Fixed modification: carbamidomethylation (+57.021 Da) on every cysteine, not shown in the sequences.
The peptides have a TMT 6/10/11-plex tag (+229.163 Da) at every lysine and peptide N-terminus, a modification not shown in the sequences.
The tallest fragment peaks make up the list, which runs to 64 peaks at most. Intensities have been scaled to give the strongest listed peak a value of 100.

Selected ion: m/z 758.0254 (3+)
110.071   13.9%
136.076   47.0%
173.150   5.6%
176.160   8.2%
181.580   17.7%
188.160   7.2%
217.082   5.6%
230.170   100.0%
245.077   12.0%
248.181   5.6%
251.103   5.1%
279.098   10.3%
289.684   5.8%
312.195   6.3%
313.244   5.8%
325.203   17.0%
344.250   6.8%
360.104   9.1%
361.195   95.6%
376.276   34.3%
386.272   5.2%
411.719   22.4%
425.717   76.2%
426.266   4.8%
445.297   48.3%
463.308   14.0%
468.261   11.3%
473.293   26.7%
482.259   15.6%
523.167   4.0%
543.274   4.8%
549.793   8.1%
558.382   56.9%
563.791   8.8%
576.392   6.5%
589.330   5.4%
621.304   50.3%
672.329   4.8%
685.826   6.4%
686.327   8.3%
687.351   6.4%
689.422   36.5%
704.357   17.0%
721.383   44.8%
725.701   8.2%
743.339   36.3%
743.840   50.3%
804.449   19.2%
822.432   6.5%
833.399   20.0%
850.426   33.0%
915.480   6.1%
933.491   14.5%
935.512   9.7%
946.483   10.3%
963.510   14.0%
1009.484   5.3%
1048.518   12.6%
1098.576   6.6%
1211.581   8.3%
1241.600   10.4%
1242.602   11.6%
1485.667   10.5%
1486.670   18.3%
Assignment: RGYDEIYDEDMLS(+79.97)K, confident
Mods: phosphorylation on S13 | Molecular formula: C90[13C]8H153N20[15N]2O35PS | Calculated mass: 2271.0536 Da | Precursor mass error: +0.3 ppm | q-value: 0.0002 | Protein match: Regulator of chromosome condensation, putative (PF3D7_0711500, C0H4M6) | Position in protein: 471-484
Explained peaks:
376.276: y1
543.274: y2
386.272: b1
721.383: b4
361.195: b4++
850.426: b5
425.717: b5++
963.510: b6
482.259: b6++
563.791: b7++
1241.600: b8
621.304: b8++
685.826: b9++
1485.667: b10
743.339: b10++
445.297: y2-H3PO4
558.382: y3-H3PO4
689.422: y4-H3PO4
804.449: y5-H3PO4
933.491: y6-H3PO4
1048.518: y7-H3PO4
1211.581: y8-H3PO4
426.266: b2-NH3
589.330: b3-NH3
704.357: b4-NH3
833.399: b5-NH3
946.483: b6-NH3
822.432: a5
935.512: a6
217.082: int DE-CO
245.077: int DE
251.103: int YD-CO
279.098: int YD
360.104: int DED
523.167: int YDED
136.076: Imm-Y
230.170: cleaved tag
686.327: b9++ isotope
743.840: b10++ isotope
1242.602: b8 isotope
1486.670: b10 isotope

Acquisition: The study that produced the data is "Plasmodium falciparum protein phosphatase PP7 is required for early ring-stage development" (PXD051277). The sample derives from Plasmodium falciparum 3D7. The sample: strain: 3D7 DiCre PP7-HA:loxP; material: schizonts (saponin-lysed parasite pellet); medium: RPMI 1640 with Albumax II in human erythrocytes; extract: SMOAC phosphopeptide enrichment, basic reversed-phase fractionation; tmt channels: vehicle (DMSO) vs rapamycin-induced PP7 disruption, 5 each; fraction: fraction 4. Digest: trypsin. Tandem mass spectra were obtained on Orbitrap Eclipse by means of HCD fragmentation.